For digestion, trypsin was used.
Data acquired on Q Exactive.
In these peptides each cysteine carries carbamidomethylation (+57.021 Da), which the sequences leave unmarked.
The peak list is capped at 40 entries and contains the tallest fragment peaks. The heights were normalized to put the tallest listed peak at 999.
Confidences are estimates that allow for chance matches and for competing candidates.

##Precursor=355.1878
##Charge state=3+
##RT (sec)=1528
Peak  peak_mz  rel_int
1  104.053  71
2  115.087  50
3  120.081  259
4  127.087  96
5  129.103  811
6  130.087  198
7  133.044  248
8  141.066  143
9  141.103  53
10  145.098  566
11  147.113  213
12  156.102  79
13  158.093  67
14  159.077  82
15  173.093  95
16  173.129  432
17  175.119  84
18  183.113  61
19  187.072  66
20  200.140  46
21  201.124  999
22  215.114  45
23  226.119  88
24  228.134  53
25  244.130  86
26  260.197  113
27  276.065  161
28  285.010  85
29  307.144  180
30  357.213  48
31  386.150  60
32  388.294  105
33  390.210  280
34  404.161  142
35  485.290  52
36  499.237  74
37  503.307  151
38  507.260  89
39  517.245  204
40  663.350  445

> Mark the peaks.
147.113 y1; 260.197 y2; 388.294 y3; 663.350 y5; 173.093 b2; 129.103 y1-18; 130.087 y1-17; 145.098 a2; 357.213 internal DKL; 404.161 internal CDK; 517.245 internal ICDK; 133.044 imm. C(cam)

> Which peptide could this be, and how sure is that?
- TADICDKLK: almost certain